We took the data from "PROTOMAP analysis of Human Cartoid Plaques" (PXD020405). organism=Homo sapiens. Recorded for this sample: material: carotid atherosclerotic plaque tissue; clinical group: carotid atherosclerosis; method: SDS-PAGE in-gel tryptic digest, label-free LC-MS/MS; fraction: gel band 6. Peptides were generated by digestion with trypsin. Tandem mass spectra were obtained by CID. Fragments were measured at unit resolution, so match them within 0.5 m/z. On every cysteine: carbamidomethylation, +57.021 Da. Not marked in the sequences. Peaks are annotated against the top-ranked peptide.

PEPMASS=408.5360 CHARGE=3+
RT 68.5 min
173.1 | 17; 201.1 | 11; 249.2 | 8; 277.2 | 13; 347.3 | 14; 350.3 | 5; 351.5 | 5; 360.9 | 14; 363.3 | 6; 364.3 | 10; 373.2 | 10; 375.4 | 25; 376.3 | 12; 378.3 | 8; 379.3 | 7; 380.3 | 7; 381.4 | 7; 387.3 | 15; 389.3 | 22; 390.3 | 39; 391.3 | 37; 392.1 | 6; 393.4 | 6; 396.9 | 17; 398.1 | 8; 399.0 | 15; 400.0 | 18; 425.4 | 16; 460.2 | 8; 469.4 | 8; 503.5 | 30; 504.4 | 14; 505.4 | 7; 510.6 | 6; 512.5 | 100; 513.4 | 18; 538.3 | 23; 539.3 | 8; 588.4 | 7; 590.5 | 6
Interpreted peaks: no assignments
Best match: no reliable match